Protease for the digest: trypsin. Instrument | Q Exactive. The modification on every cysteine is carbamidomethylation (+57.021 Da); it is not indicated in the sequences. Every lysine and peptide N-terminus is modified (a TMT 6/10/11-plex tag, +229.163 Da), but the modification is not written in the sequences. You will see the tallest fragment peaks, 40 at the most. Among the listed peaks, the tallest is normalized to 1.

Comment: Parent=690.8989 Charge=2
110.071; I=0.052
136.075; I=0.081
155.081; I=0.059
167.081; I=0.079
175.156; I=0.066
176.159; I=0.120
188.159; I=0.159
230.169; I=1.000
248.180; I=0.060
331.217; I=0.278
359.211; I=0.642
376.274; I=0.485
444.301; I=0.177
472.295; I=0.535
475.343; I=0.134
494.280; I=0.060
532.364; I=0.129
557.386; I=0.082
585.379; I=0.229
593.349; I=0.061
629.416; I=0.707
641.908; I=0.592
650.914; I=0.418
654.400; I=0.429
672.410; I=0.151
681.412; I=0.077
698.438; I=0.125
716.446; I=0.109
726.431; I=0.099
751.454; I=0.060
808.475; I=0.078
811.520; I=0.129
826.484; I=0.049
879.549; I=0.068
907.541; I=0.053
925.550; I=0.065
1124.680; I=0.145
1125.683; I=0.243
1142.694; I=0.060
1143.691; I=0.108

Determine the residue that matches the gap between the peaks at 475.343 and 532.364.
Between the peaks lies a gap of 57.021, matching glycine (G), for which the residue mass is 57.021.

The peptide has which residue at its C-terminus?
Lysine (K).

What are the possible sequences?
{"ELLS[Phospho]PGVK": "near certain"}

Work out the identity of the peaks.
230.169: whole tag
629.416: y4
359.211: b1
641.908: p-H3PO4^2
472.295: b2
376.274: y1
654.400: b4-H3PO4
331.217: a1
585.379: b3
444.301: a2
475.343: y2
811.520: y6-H3PO4
532.364: y3
698.438: y5-H3PO4
557.386: a3
808.475: b6-H3PO4
751.454: b5-H3PO4
155.081: int PG
907.541: b7-H3PO4

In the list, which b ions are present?
b1, b2 and b3.

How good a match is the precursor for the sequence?
Error +0.1 ppm vs. calculated m/z 690.8988.